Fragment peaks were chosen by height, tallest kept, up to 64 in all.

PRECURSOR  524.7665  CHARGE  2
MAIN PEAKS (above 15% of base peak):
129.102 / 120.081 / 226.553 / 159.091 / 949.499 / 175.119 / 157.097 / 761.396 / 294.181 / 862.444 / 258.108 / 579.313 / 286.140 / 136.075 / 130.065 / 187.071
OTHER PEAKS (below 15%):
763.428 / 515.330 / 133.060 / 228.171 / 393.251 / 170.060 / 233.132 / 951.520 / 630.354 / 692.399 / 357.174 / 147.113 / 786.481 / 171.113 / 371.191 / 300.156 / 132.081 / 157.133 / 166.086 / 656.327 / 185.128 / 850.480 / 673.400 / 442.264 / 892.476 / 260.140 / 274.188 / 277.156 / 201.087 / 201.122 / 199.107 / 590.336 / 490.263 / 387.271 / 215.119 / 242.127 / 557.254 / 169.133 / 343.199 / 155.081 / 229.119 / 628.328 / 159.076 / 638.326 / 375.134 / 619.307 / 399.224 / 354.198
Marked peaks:
y1: 175.119
y2: 274.188
y3: 387.271
y4: 515.330
y5: 630.354
y6: 761.396
y7: 862.444
a2: 260.140
imm W: 159.091
Best hit: WTMDQIVR, almost certain, 99%
Modified residues: none
Formula: C46H73N13O13S
Mass error: +1.2 ppm
Matched intensity: 19%
Bonds covered: 7 of 7
Residues the ladder does not order: none

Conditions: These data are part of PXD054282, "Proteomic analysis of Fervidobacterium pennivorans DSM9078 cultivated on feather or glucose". Source organism: Fervidobacterium pennivorans DSM 9078. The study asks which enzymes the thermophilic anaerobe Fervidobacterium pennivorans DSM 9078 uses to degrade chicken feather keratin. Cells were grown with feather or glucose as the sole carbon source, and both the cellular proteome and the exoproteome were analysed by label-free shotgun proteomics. Conditions of this sample: strain: DSM 9078; genome: CP003260. Proteins were subjected to digestion with trypsin. Analysis was carried out on Orbitrap Exploris 480.